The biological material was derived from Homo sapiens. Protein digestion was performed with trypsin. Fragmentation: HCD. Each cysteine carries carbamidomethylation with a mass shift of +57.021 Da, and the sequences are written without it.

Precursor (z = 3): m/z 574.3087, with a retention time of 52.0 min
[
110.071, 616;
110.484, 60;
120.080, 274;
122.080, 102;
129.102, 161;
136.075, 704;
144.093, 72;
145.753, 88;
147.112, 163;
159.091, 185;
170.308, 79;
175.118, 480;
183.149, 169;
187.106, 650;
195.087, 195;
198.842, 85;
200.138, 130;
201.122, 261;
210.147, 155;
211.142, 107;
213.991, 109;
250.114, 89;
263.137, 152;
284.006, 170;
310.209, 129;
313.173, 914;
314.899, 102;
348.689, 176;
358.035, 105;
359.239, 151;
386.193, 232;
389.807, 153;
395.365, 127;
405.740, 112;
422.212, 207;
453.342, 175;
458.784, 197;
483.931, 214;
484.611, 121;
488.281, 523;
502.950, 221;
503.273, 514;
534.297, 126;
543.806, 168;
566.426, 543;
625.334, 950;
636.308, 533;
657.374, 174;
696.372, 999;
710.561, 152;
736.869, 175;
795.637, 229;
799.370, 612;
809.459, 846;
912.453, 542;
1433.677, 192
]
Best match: DVGHNIYILAHQ[Deamidated]LAR, near certain, 99%
Modified residues: deamidation on Q12 | Molecular formula: C77H121N23O22 | Theoretical neutral mass: 1719.9057 Da | Precursor error: -0.8 ppm | Observed mass: 1719.904 Da
Assignments: 175.12 y1+, 359.24 y3+, 488.28 y4+, 625.33 y5+, 313.17 y5++, 696.37 y6+, 348.69 y6++, 809.46 y7+, 483.93 y12+++, 636.31 b6+, 799.37 b7+, 912.45 b8+, 187.11 a2+, 195.09 int GH, 422.21 int GHNI, 110.07 H immonium, 136.08 Y immonium